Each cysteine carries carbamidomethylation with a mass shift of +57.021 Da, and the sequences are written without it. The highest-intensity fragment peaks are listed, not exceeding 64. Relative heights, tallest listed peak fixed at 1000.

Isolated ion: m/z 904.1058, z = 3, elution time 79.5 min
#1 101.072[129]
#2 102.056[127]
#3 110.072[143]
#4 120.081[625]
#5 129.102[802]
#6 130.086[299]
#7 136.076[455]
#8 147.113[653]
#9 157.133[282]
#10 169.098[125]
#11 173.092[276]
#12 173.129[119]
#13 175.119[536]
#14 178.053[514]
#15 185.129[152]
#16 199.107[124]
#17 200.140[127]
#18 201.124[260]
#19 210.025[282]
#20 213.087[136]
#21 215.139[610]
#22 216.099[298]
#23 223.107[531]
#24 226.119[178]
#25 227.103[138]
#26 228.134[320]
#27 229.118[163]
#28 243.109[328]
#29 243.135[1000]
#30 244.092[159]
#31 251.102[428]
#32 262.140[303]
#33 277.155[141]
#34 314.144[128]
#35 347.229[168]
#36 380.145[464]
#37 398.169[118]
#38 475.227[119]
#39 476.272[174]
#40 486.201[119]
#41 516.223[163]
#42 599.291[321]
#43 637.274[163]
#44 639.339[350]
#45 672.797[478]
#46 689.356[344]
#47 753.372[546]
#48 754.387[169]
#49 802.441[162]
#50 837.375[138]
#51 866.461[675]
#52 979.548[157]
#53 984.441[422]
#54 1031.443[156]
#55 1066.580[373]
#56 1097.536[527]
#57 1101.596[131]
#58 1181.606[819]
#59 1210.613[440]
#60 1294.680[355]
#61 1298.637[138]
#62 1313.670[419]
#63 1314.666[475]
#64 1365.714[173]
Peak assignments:
- 147.113: y1
- 347.229: y3
- 476.272: y4
- 639.339: y5
- 753.372: y6
- 866.461: y7
- 979.548: y8
- 1066.580: y9
- 1181.606: y10
- 1294.680: y11
- 1365.714: y12
- 1298.637: y24 2+
- 243.135: b2
- 1031.443: b9
- 516.223: b9 2+
- 637.274: b12 2+
- 672.797: b13 2+
- 129.102: y1-H2O
- 130.086: y1-NH3
- 599.291: b5-NH3
- 215.139: a2
- 157.133: int AI-CO
- 173.129: int SL-CO
- 185.129: int AI
- 200.140: int KA
- 201.124: int SL
- 228.134: int LN
- 229.118: int ID
- 243.109: int AGN
- 244.092: int DAG
- 314.144: int AGNA
- 102.056: imm(E)
- 136.076: imm(Y)
Potential peptides:
#1 IEMNKADNDAGNAAIDSLLNYETVK at M+1 (0.90)
PTMs: none
Calculated mass: 2708.2963 Da
Matched intensity: 56%
Observed mass: 2709.296 Da (M+1 peak)
Order not shown by the fragments: M3-D9, A10-N12, T23-V24

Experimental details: Origin (species): Homo sapiens. Experimental condition: material: colon tissue; method: LC-MS/MS, Q Exactive HF. Peptides were produced with trypsin as the protease. Peptide fragmentation: HCD.